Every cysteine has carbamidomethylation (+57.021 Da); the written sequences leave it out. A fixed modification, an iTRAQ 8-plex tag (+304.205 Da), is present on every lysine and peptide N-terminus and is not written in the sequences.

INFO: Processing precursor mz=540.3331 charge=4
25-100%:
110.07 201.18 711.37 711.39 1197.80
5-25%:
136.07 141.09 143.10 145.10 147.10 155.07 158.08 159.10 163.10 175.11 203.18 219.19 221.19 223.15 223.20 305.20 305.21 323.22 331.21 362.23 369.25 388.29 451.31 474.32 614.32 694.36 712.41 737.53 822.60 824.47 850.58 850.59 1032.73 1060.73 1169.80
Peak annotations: 331.21 is y3 | 614.32 is y6 | 711.37 is y7 | 824.47 is y8 | 711.39 is y13++ | 737.53 is b1 | 369.25 is b1++ | 850.59 is b2 | 474.32 is b3++ | 1060.73 is b4 | 1197.80 is b5 | 694.36 is y7-NH3 | 822.60 is a2 | 1032.73 is a4 | 1169.80 is a5
Proposed sequence: KIPIHHIPGPEGVR
ID confidence: 99%
Mass error: +1.7 ppm | Cleavages seen: 9 of 13 | Organism: Arachis hypogaea | Residues the ladder does not order: G9-E11, G12-R14

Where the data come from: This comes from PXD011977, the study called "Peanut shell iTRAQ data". Species: Arachis hypogaea. Protease used: trypsin. Which instrument? TripleTOF 5600.